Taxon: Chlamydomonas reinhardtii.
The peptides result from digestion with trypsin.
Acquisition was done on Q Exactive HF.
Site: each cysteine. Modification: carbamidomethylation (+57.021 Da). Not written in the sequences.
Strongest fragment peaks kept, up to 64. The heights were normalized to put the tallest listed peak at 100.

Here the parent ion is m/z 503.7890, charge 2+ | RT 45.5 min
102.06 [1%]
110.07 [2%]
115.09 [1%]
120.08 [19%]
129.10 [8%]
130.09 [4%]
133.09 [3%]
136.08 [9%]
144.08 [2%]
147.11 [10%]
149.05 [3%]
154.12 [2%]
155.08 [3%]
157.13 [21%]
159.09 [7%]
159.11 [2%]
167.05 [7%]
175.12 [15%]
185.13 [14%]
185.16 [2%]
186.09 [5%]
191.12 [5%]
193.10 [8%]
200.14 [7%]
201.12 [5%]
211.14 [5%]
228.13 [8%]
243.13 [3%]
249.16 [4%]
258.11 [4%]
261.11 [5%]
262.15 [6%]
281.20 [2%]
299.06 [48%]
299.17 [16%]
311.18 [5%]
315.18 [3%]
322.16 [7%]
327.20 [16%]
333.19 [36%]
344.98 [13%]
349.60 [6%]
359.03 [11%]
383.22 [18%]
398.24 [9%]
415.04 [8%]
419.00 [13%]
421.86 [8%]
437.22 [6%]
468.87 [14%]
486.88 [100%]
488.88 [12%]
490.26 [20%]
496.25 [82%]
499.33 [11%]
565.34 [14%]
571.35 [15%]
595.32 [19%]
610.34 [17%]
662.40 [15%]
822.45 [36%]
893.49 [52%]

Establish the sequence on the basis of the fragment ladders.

The precursor m/z of 503.7890 at charge 2+ translates to a neutral mass of 1005.563 Da.

y series | from C-terminus | start H2O + H+ (19.018):
y1 147.11: +128.09 = K
y2 333.19: +186.08 = W
y3 496.25: +163.06 = Y
y4 595.32: +99.07 = V
y6 822.45: +227.13 = a gap, perhaps A + R, or L/I + N, or Q + V
y7 893.49: +71.04 = A
From the final y ion to the whole peptide (MH+): 113.08 = L/I

In the b series, reading runs from the N-terminus and begins at a proton (1.007):
b2 185.13: +184.12 = a gap, perhaps A + L/I
b3 299.17: +114.04 = N

From b 299.17, y 595.32 and the neutral mass: 113.09 = L/I

Peptide: LANLVYWK | calculated mass: 1005.565 Da. The steps do not tell L from I, so the letters chosen there are not shown by the ladders.

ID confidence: very strong, 99%
Fragment ions: {"y1-H2O": 129.10, "y1-NH3": 130.09, "imm(Y)": 136.08, "y1": 147.11, "a2": 157.13, "imm(W)": 159.09, "b2": 185.13, "b3": 299.17, "int(NLV)": 327.20, "y2": 333.19, "int(ANLV)": 398.24, "y3": 496.25, "y4": 595.32, "y6": 822.45, "y7": 893.49}